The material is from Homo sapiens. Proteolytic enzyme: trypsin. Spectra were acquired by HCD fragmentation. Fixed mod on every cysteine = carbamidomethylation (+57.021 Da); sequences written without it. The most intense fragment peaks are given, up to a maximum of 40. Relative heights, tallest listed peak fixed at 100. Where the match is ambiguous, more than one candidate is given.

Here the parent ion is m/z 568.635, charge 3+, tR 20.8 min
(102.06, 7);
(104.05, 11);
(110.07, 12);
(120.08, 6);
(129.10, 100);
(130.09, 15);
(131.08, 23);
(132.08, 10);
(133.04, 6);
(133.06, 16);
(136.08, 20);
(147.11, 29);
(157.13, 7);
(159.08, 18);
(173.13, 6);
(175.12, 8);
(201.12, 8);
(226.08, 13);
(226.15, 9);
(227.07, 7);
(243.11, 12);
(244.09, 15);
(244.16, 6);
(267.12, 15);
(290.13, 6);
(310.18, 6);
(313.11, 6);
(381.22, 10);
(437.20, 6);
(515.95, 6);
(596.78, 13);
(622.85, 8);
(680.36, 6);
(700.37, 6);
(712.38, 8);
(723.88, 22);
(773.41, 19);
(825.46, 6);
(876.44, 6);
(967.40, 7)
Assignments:
| m/z | ion |
|---|---|
| 129.10 | y1-H2O |
| 130.09 | y1-NH3 |
| 131.08 | a2 |
| 147.11 | y1 |
| 159.08 | b2 |
| 515.95 | y13^3+ |
| 622.85 | y10^2+ |
| 680.36 | y11^2+ |
| 723.88 | y12^2+ |
| 773.41 | y13^2+ |
Best candidate: SAVSDKQDRLNQ[Deamidated]TLK
Reliability: very low, 30%
Other candidates: SAVSDKQ[Deamidated]DRLNQTLK - very low, 30%; SAVSDKQDRLN[Deamidated]QTLK - very low, 30%
The peaks do not settle the modification site.
Protein match: Heat shock 70 kDa protein 4L (HSPA4L, O95757); Neutral mass: 1702.883 Da